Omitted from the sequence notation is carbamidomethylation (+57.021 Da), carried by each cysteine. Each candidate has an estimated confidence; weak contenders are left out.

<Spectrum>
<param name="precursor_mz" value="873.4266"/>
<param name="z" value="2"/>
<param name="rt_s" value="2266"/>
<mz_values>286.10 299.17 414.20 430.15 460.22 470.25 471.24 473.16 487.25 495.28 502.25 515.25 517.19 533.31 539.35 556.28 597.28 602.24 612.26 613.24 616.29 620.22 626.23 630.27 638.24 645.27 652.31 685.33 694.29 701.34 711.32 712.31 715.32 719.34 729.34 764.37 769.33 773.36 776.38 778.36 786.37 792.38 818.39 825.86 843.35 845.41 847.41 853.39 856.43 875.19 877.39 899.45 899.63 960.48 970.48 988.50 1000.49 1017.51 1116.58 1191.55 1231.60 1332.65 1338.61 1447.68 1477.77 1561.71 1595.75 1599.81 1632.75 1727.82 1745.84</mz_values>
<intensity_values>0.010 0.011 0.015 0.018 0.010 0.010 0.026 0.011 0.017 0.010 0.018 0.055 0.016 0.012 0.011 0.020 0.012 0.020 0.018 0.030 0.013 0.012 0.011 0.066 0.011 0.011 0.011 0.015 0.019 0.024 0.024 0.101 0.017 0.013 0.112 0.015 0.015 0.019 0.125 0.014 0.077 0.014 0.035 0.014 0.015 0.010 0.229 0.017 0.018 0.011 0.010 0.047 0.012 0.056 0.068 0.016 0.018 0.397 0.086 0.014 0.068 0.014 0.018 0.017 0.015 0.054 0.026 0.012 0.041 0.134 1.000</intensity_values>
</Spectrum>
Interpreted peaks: 556.28 [y4] | 719.34 [y5 +Y] | 776.38 [y6 +G] | 847.41 [y7 +A] | 960.48 [y8 +L] | 1017.51 [y9 +G] | 1116.58 [y10 +V] | 1231.60 [y11 +D] | 1332.65 [y12 +T] | 1447.68 [y13 +D] | 1561.71 [y14 +N] | 1632.75 [y15 +A] | 299.17 [b3 +LAN] | 414.20 [b4 +D] | 515.25 [b5 +T] | 630.27 [b6 +D] | 729.34 [b7 +V] | 786.37 [b8 +G] | 899.45 [b9 +L] | 970.48 [b10 +A] | 701.34 [y5-18] | 1000.49 [y9-17] | 612.26 [b6-18] | 613.24 [b6-17] | 711.32 [b7-18] | 712.31 [b7-17] | 769.33 [b8-17] | 1745.84 [precursor]
Sequences that fit:
1) LANDTDVGLAGYFFSR	99%
Formula: C79H116N20O25 | Theoretical neutral mass: 1744.8420 Da | Precursor mass error: -1.9 ppm | Cleavages seen: 12 of 15 | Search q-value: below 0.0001 | Source protein: Succinate-semialdehyde dehydrogenase (PDIGIT_LOCUS9045, A0A9W4UJR0) | Position in protein: 414-429 | Organism: Periconia digitata | Observed mass: 1744.839 Da | Residues whose order the peaks leave open: F13-R16

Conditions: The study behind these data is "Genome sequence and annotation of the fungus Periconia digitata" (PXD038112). The sample was sourced from Periconia digitata. Proteomic data were generated to support genome annotation of the fungus Periconia digitata, grown in several liquid media. Mycelium proteins were extracted sequentially with different buffers and analysed by LC-MS/MS. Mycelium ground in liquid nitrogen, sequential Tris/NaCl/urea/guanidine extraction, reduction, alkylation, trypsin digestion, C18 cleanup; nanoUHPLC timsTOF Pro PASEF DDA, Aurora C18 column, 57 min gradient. Recorded for this sample: strain: Y3 (CNCM I-4278); material: mycelium. For digestion, trypsin was used. The mass spectrometer was timsTOF Pro.